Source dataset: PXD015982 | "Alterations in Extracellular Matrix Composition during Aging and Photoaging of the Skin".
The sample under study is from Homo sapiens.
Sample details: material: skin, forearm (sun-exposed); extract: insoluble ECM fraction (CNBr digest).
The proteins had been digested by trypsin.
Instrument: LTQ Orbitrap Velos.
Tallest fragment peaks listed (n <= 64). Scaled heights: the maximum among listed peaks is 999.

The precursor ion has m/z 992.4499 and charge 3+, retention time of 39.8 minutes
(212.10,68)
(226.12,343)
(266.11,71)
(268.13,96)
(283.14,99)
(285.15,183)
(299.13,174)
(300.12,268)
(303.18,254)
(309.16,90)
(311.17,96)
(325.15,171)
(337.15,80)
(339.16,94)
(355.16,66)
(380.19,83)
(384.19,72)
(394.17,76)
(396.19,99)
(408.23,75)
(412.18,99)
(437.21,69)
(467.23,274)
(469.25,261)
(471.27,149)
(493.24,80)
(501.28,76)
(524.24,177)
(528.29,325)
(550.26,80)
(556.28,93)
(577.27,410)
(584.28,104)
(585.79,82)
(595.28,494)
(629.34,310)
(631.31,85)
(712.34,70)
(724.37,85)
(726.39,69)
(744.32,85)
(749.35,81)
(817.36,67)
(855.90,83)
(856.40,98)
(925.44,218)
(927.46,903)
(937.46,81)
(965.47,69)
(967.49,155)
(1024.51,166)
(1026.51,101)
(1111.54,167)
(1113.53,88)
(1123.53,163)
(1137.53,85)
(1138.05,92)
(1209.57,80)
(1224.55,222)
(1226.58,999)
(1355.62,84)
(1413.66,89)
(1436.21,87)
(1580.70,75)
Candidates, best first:
  GPP[Oxidation]GAAGAP[Oxidation]GP[Oxidation]QGFQGPAGEP[Oxidation]GEP[Oxidation]GQTGPAGAR	20%
  GPP[Oxidation]GAAGAP[Oxidation]GPQGFQGP[Oxidation]AGEP[Oxidation]GEP[Oxidation]GQTGPAGAR	10%
  anything else	70%
The site of the modification is ambiguous.
Marked peaks, taking the likeliest candidate:
(212.10,68) (?)
(226.12,343) (internal GPA)
(266.11,71) (?)
(268.13,96) (b3)
(283.14,99) (internal QGP)
(285.15,183) (?)
(299.13,174) (internal GP[Oxidation]Q)
(300.12,268) (internal GEP[Oxidation])
(303.18,254) (y3)
(309.16,90) (?)
(311.17,96) (?)
(325.15,171) (b4)
(337.15,80) (?)
(339.16,94) (internal PP[Oxidation]GA)
(355.16,66) (internal AP[Oxidation]GP[Oxidation])
(380.19,83) (?)
(384.19,72) (internal QTGP)
(394.17,76) (?)
(396.19,99) (b5)
(408.23,75) (?)
(412.18,99) (internal P[Oxidation]GP[Oxidation]Q)
(437.21,69) (?)
(467.23,274) (b6)
(469.25,261) (?)
(471.27,149) (y5)
(493.24,80) (?)
(501.28,76) (?)
(524.24,177) (b7)
(528.29,325) (y6)
(550.26,80) (?)
(556.28,93) (?)
(577.27,410) (b8-H2O)
(584.28,104) (?)
(585.79,82) (?)
(595.28,494) (b8)
(629.34,310) (y7)
(631.31,85) (?)
(712.34,70) (?)
(724.37,85) (?)
(726.39,69) (?)
(744.32,85) (?)
(749.35,81) (?)
(817.36,67) (?)
(855.90,83) (?)
(856.40,98) (?)
(925.44,218) (?)
(927.46,903) (y10)
(937.46,81) (?)
(965.47,69) (?)
(967.49,155) (?)
(1024.51,166) (?)
(1026.51,101) (?)
(1111.54,167) (?)
(1113.53,88) (y12)
(1123.53,163) (?)
(1137.53,85) (?)
(1138.05,92) (?)
(1209.57,80) (?)
(1224.55,222) (?)
(1226.58,999) (y13)
(1355.62,84) (y14)
(1413.66,89) (?)
(1436.21,87) (?)
(1580.70,75) (?)